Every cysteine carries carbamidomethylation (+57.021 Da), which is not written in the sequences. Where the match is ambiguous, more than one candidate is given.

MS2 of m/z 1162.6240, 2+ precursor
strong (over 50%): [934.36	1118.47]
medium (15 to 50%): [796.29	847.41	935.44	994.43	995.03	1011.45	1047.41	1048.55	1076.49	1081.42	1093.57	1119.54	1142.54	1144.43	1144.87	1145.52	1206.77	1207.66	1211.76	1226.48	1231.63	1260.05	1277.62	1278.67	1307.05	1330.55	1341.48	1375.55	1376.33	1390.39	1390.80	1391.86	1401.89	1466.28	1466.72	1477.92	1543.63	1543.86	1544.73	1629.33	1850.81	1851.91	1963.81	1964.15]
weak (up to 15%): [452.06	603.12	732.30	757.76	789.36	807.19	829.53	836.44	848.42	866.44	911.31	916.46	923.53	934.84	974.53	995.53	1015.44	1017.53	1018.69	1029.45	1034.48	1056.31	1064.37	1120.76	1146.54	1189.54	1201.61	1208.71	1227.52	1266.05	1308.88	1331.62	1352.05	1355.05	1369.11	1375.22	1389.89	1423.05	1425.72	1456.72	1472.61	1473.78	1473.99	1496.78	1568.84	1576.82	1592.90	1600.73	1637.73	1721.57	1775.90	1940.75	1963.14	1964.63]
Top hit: AGAVNAALLAAAVLALSDEEIADR
ID confidence: very high
Modified residues: none; Molecular formula: C100H170N28O35; Calculated mass: 2323.2383 Da; Matched intensity: 47%; Bonds covered: 13 of 23; Protein: N5-carboxyaminoimidazole ribonucleotide mutase (purE, A0A1Q8HI09); Neutral mass: 2323.233 Da
Labelled peaks: 603.12: y5; 732.30: y6; 847.41: y7; 848.42: y7 isotope; 923.53: b11; 934.36: y8; 994.43: b12; 1029.45: y9-H2O; 1047.41: y9; 1048.55: y9 isotope; 1076.49: b13-NH3; 1093.57: b13; 1118.47: y10; 1119.54: y10 isotope; 1206.77: b14; 1207.66: b14 isotope; 1231.63: y11; 1277.62: b15; 1278.67: b15 isotope; 1330.55: y12; 1331.62: y12 isotope; 1390.80: b16; 1391.86: b16 isotope; 1401.89: y13; 1472.61: y14; 1473.78: y14 isotope; 1477.92: b17; 1543.63: y15; 1592.90: b18; 1850.81: b20; 1851.91: b20 isotope; 1964.15: b21

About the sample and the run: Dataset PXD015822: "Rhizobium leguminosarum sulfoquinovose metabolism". This sample is of Rhizobium cf. leguminosarum origin. The sample: material: whole cell lysate; treatment: sulfoquinovose. The digestion used trypsin. Instrument = LTQ Orbitrap Elite; fragmentation = CID. Fragments were measured at unit resolution, so match them within 0.5 m/z.